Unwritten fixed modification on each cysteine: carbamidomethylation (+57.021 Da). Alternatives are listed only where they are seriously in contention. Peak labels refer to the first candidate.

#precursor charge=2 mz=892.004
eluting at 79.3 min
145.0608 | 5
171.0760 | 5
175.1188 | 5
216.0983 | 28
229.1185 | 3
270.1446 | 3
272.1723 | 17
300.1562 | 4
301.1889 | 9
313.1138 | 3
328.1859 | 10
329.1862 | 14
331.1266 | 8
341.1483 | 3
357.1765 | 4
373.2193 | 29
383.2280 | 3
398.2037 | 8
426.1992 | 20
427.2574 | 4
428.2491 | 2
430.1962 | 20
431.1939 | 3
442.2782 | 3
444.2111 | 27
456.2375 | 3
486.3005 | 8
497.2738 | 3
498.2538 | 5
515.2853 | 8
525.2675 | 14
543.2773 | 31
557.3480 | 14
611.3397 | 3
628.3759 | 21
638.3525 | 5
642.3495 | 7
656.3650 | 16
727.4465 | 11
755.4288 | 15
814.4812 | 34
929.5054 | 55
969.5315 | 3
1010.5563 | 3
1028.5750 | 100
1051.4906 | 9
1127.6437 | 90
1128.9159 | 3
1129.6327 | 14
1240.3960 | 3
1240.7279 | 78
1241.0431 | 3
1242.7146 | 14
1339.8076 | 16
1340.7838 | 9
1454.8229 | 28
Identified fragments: 145.0608 b2, 175.1188 y1, 216.0983 b3, 229.1185 int(ID), 272.1723 y2, 300.1562 int(AID), 301.1889 a4, 328.1859 int(IDV), 329.1862 b4, 357.1765 int(GAID), 373.2193 y3, 383.2280 int(ALTP), 426.1992 b5-H2O, 427.2574 int(DVLV), 444.2111 b5, 486.3005 y4, 515.2853 a6, 525.2675 b6-H2O, 543.2773 b6, 557.3480 y5, 628.3759 y6, 638.3525 b7-H2O, 656.3650 b7, 727.4465 y7, 755.4288 b8, 814.4812 y8, 929.5054 y9, 969.5315 b10, 1010.5563 y10-H2O, 1028.5750 y10, 1127.6437 y11, 1240.7279 y12, 1339.8076 y13, 1454.8229 y14
Proposed peptides:
  SGAIDVLVVDSVAALTPR [0.99]
Mods: none
Molecular formula: C78H135N21O26
Bonds covered: 16 of 17
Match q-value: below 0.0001
Protein match: Protein RecA (recA, P0DN85)
Precursor neutral mass: 1781.993 Da
Order not shown by the fragments: S1-G2

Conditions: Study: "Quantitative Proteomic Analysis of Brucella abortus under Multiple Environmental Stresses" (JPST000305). The material is from Brucella abortus. Sample details: strain: 104-M; material: cells. The proteins had been digested by trypsin. Which instrument? Q Exactive.